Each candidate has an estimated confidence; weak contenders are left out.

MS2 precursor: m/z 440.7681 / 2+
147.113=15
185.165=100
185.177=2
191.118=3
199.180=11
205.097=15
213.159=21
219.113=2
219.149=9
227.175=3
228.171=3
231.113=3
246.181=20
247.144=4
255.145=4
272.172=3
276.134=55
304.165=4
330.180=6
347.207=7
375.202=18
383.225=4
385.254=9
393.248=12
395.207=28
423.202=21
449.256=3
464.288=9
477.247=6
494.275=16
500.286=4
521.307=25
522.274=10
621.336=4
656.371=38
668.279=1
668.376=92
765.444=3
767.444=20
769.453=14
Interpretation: IVFGAFVK
Estimated confidence: 99%
Also possible: n/a
Mods: none
Elemental formula: C45H69N9O9
Intensity explained: 72%
Taxon: Bdellovibrio bacteriovorus
Residues whose order the peaks leave open: none
Interpreted peaks:
| m/z | ion |
|---|---|
| 147.113 | y1 |
| 246.181 | y2 |
| 393.248 | y3 |
| 464.288 | y4 |
| 521.307 | y5 |
| 668.376 | y6 |
| 767.444 | y7 |
| 213.159 | b2 |
| 228.171 | y2-H2O |
| 185.165 | a2 |
| 191.118 | AF-CO internal |
| 205.097 | FG internal |
| 219.113 | AF internal |
| 219.149 | VF-CO internal |
| 247.144 | VF internal |
| 276.134 | FGA internal |
| 304.165 | VFG internal |
| 375.202 | VFGA internal |
| 423.202 | FGAF internal |

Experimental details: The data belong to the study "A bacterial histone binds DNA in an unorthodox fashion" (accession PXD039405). The sample: organism: Bdellovibrio bacteriovorus; material: cells; extract: whole cell extract; method: Q Exactive, HCD, 120 min gradient. Digest: trypsin. Acquired with HCD fragmentation.